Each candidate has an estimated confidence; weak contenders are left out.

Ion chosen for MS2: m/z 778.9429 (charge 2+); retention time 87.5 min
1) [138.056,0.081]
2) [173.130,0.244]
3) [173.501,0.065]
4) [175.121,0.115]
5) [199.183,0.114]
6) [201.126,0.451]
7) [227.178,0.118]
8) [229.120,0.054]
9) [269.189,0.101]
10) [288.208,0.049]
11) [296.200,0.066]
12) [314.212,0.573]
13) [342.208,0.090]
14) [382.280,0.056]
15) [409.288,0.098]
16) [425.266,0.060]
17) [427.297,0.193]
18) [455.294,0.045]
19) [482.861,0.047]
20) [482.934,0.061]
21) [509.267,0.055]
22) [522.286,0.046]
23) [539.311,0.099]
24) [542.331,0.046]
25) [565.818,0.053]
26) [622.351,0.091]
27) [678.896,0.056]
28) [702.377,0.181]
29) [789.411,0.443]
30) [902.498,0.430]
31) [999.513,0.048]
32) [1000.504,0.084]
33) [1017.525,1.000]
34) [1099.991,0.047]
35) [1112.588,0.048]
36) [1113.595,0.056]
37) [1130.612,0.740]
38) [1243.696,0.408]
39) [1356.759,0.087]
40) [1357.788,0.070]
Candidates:
#1 SLILLDLSYNHLR	99%
PTMs: none | Matched intensity: 89% | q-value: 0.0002 | Residues the ladder does not order: S1-L2
Assignments: 175.121 [y1] | 288.208 [y2] | 425.266 [y3] | 539.311 [y4] | 702.377 [y5] | 789.411 [y6] | 902.498 [y7] | 1017.525 [y8] | 509.267 [y8²⁺] | 1130.612 [y9] | 1243.696 [y10] | 622.351 [y10²⁺] | 678.896 [y11²⁺] | 201.126 [b2] | 314.212 [b3] | 427.297 [b4] | 522.286 [y4-NH3] | 999.513 [y8-H2O] | 1000.504 [y8-NH3] | 1113.595 [y9-NH3] | 296.200 [b3-H2O] | 409.288 [b4-H2O] | 173.130 [a2] | 199.183 [internal LI-CO] | 227.178 [internal LI] | 229.120 [internal LD] | 342.208 [internal LLD] | 455.294 [internal ILLD]

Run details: This one is from Sus scrofa. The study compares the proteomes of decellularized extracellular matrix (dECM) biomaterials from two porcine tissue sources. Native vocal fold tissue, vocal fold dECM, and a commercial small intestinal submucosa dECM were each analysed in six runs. Peptides were produced with trypsin as the protease. Spectra from Orbitrap Fusion.